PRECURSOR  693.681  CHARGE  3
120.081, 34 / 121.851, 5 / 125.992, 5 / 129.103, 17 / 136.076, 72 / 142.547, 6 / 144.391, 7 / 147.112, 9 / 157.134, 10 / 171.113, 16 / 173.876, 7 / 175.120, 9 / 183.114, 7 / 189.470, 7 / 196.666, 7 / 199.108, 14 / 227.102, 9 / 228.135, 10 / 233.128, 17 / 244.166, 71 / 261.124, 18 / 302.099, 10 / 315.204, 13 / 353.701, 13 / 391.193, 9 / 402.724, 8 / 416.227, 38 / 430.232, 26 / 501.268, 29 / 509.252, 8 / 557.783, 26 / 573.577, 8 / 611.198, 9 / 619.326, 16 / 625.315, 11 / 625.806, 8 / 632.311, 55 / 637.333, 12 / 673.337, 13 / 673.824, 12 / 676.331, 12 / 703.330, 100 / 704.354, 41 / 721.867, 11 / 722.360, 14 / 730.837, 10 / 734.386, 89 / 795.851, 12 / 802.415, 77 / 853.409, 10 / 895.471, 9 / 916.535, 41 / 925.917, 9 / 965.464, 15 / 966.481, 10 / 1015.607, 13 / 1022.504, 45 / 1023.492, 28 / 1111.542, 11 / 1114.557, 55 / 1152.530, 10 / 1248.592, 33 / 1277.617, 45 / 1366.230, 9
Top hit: TPFKYPPPEGYVAMADAPK
Est. probability: 0.99
Competing matches: none close
Modifications: none | Molecular formula: C98H143N21O27S | Monoisotopic mass: 2078.0183 Da | Share of listed intensity explained: 63% | Backbone bonds with an ion: 13 of 18 | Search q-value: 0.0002 | From protein: ATP-dependent RNA helicase (LOC113502953, A0A7E5WII5) | Organism: Trichoplusia ni
Peak labels: 120.081 is imm. F; 129.103 is y1-H2O; 136.076 is imm. Y; 147.112 is y1; 171.113 is a2; 199.108 is b2; 227.102 is int PE; 233.128 is int YP-CO; 244.166 is y2; 261.124 is int YP; 315.204 is y3; 416.227 is b7++; 430.232 is y4; 501.268 is y5; 557.783 is b10++; 619.326 is b5-H2O; 632.311 is y6; 637.333 is b5; 673.337 is y13++; 721.867 is y14++; 734.386 is b6; 802.415 is y8; 965.464 is y9; 1022.504 is y10; 1114.557 is b10; 1248.592 is y12; 1277.617 is b11

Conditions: Species listed for the study: Spodoptera frugiperda and Trichoplusia ni. Experimental condition: strain: High Five; material: cells; extract: tryptic peptides, high pH reversed-phase prefractionated; method: MaxQuant Andromeda peak list, HCD FTMS. The protease used was trypsin. The software merged each recognised isotope cluster into one peak at charge 1.